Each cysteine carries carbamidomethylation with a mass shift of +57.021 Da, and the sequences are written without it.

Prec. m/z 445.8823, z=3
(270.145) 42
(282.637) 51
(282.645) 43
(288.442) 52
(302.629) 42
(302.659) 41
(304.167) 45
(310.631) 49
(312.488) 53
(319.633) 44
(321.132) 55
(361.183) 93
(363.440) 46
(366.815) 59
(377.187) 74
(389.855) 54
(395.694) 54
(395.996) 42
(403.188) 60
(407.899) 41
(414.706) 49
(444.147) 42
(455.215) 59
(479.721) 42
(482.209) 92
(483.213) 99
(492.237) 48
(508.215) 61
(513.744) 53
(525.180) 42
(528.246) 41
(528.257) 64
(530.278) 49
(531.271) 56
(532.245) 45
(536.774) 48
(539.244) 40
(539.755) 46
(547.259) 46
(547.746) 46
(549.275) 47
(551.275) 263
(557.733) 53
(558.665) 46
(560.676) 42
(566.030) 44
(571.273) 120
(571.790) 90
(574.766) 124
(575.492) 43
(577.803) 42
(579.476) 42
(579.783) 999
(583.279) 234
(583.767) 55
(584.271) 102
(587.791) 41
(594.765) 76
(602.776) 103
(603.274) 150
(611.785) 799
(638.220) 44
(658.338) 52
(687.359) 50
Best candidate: LGSGR[Methyl]GTGQM[Oxidation]EGR (outside chance)
Neutral mass: 1334.625 Da
Peak annotations: y3 at 361.183, b10-NH3 2+ at 479.721, y4 at 508.215, y10 2+ at 539.755, y11-CH4SO 2+ at 551.275, y11-NH3 2+ at 574.766, y12-CH4SO 2+ at 579.783, y11 2+ at 583.279, y12-H2O 2+ at 602.776, y12-NH3 2+ at 603.274, y12 2+ at 611.785

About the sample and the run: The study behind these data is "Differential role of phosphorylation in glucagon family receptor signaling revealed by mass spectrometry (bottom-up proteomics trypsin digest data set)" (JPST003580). The sample was obtained from Homo sapiens. The sample was digested using trypsin.